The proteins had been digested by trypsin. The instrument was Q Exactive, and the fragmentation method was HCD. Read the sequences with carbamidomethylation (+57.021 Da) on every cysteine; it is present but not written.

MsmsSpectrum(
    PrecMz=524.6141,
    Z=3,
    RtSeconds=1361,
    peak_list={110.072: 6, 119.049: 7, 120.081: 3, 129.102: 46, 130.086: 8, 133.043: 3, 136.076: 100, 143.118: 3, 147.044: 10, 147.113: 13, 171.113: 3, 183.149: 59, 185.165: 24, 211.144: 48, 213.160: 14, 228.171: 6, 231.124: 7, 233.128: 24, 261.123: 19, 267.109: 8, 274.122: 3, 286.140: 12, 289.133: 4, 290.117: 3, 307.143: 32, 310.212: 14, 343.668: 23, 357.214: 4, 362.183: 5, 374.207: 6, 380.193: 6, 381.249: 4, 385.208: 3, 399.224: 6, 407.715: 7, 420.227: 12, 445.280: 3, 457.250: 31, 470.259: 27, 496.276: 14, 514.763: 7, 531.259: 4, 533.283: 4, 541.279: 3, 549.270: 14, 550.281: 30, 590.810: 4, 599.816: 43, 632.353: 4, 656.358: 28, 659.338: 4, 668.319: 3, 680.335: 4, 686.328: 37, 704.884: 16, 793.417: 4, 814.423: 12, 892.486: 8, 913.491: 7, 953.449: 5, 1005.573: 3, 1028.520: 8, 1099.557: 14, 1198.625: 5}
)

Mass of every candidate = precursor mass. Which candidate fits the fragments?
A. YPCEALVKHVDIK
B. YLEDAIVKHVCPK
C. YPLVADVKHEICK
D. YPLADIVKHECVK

C, YPLVADVKHEICK. Count the b and y ions that match: 4 for A, 2 for B, 21 for C and 7 for D.

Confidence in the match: almost certain, 99%
Marked peaks: 136.08 (imm(Y)) | 183.15 (internal-PL-CO) | 211.14 (internal-PL) | 129.10 (y1-H2O) | 599.82 (y10++) | 686.33 (y5) | 307.14 (y2) | 457.25 (y7++) | 550.28 (y9++) | 656.36 (y11++) | 470.26 (y12+++) | 185.17 (internal-LV-CO) | 233.13 (a2) | 343.67 (y5++) | 261.12 (b2) | 704.88 (y12++) | 549.27 (y4) | 310.21 (internal-PLV) | 213.16 (internal-LV) | 1099.56 (y9) | 496.28 (internal-PLVAD) | 147.11 (y1) | 814.42 (y6) | 286.14 (internal-VAD) | 420.23 (y3) | 130.09 (y1-NH3) | 1028.52 (y8) | 267.11 (internal-HE) | 913.49 (y7) | 407.72 (y6++) | 514.76 (y8++) | 110.07 (imm(H)) | 399.22 (internal-LVAD) | 374.21 (b3) | 228.17 (internal-VK) | 380.19 (internal-HEI) | 1198.63 (y10) | 362.18 (internal-HEI-H2O) | 289.13 (y2-H2O) | 590.81 (y10-H2O++) | 659.34 (b6) | 381.25 (internal-PLVA) | 531.26 (y4-H2O) | 668.32 (y5-H2O) | 171.11 (internal-VA) | 143.12 (internal-VA-CO) | 274.12 (internal-IC) | 541.28 (y9-H2O++) | 385.21 (internal-VADV) | 290.12 (y2-NH3) | 133.04 (imm(C(cam)))